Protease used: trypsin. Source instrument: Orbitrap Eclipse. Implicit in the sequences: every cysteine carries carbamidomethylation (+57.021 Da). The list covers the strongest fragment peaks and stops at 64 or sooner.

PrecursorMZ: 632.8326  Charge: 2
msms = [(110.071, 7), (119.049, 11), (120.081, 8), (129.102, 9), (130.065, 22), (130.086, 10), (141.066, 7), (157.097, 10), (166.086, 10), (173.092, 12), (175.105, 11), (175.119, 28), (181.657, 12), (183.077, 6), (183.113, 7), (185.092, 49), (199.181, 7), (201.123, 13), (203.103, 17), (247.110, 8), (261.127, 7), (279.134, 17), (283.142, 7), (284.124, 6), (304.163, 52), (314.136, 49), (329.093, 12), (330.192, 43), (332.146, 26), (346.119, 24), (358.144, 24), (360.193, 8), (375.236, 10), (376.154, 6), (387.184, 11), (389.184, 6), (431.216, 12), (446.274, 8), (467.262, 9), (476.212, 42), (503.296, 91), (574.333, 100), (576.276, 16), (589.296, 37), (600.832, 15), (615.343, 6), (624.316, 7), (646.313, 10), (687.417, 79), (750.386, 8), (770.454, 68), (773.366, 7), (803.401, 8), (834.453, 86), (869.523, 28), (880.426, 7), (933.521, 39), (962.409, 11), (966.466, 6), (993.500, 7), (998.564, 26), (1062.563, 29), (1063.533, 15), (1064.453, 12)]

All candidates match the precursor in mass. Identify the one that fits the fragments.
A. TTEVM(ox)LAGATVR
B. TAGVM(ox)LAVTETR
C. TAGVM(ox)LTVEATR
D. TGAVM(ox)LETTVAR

TTEVM(ox)LAGATVR, choice A. Matched b and y ions stand at 13 for A, 4 for B, 4 for C and 4 for D.

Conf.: high
Fragment matches:
int. AT	173.092
a2	175.105
y1	175.119
int. TV-H2O	183.113
b2-H2O	185.092
int. TV	201.123
b2	203.103
int. VM(ox)	247.110
int. M(ox)L	261.127
b3-H2O	314.136
b3	332.146
int. EVM(ox)-H2O	358.144
int. VM(ox)L	360.193
y3	375.236
int. EVM(ox)	376.154
int. M(ox)LAG	389.184
b4	431.216
y4	446.274
y9++	467.262
y5	503.296
y6	574.333
precursor-CH4SO++	600.832
precursor-NH3++	624.316
y7	687.417
y8-CH4SO	770.454
y8	834.453
y9-CH4SO	869.523
y9	933.521
y10-CH4SO	998.564
y10	1062.563